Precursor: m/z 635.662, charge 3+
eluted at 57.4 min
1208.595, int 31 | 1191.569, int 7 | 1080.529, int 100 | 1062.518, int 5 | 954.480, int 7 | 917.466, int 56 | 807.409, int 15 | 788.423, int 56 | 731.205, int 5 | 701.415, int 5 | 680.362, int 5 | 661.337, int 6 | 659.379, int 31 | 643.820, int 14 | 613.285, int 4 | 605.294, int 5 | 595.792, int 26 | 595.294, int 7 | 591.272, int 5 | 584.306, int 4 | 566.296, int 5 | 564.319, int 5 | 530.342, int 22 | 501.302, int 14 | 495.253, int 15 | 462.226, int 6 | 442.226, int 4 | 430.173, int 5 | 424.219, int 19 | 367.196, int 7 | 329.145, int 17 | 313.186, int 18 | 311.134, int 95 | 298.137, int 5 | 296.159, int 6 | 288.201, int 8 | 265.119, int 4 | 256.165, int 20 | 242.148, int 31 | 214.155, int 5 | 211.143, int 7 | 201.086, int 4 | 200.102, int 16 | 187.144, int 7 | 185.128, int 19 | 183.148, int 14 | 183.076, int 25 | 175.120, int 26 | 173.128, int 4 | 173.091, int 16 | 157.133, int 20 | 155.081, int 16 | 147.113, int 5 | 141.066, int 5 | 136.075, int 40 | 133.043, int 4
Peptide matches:
- EAQLAALQYEEEK[+114.0429]IR [near certain]
Calculated monoisotopic mass: 1903.9640 Da
Cleavages seen: 12 of 14
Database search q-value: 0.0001
Protein: DISP complex protein LRCH3 (Lrch3, Q8BVU0)
Organism: Mus musculus
Precursor neutral mass: 1903.964 Da
Order not shown by the fragments: E1-A2
Assignments: 1080.529 y7; 311.134 b3-H2O; 788.423 y5; 917.466 y6; 136.075 immonium Y; 1208.595 y8; 659.379 y4; 242.148 int(QL); 175.120 y1; 595.792 y8-H2O^2; 183.076 b2-H2O; 530.342 y3; 256.165 int(LAA); 157.133 int(LA-CO); 185.128 int(LA); 424.219 b4-H2O; 313.186 int(AQL); 329.145 b3; 200.102 int(AQ); 173.091 a2; 495.253 b5-H2O; 288.201 y2; 1191.569 y8-NH3; 661.337 y9^2; 214.155 int(QL-CO); 566.296 b6-H2O; 1062.518 y7-H2O; 680.362 b7-NH3; 201.086 b2; 584.306 b6; 442.226 b4

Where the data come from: Biological source: Mus musculus. Sample conditions: material: macrophages; treatment: vehicle (PBS); extract: K-ε-GG ubiquitin remnant peptide enrichment. For digestion, trypsin was used. Spectra were acquired by HCD fragmentation; the instrument was Q Exactive.